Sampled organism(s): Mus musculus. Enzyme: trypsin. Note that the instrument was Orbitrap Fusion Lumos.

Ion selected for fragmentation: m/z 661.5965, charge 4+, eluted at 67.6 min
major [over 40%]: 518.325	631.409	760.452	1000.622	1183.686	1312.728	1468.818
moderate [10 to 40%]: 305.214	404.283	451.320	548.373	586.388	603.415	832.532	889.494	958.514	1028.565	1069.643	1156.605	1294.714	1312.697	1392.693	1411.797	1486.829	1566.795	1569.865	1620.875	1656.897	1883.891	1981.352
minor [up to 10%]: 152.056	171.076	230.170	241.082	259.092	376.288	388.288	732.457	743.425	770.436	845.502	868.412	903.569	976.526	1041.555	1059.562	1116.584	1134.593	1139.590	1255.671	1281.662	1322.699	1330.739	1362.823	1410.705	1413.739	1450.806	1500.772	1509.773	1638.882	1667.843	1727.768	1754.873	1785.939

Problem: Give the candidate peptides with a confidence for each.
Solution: (tmtpro)-VNLEESTGVENS(ph)PAGARPK(tmtpro) (near certain)

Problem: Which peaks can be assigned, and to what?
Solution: [(241.082, "internal-EE-H2O"), (259.092, "internal-EE"), (305.214, "whole tag"), (376.288, "a1"), (404.283, "b1"), (451.320, "y1"), (518.325, "b2"), (548.373, "y2"), (603.415, "a3"), (631.409, "b3"), (732.457, "a4"), (743.425, "b4-NH3"), (760.452, "b4"), (832.532, "y5"), (889.494, "b5"), (903.569, "y6"), (958.514, "b6-H2O"), (976.526, "b6"), (1000.622, "y7"), (1059.562, "b7-H2O"), (1069.643, "y8-H3PO4"), (1116.584, "b8-H2O"), (1134.593, "b8"), (1183.686, "y9-H3PO4"), (1281.662, "y9"), (1312.728, "y10-H3PO4"), (1392.693, "y10-H2O"), (1410.705, "y10"), (1411.797, "y11-H3PO4"), (1468.818, "y12-H3PO4"), (1509.773, "y11"), (1566.795, "y12"), (1569.865, "y13-H3PO4"), (1656.897, "y14-H3PO4"), (1667.843, "y13"), (1754.873, "y14"), (1785.939, "y15-H3PO4")]

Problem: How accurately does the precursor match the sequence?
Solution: m/z calculated: 661.5963. Resulting error: +0.3 ppm.

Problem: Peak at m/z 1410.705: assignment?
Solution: m/z 1410.705 is y10: the last 10 residues (ENSPAGARPK), charge 1+.

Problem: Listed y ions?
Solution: y1, y2, y5, y6, y7, y9, y10, y11, y12, y13 and y14.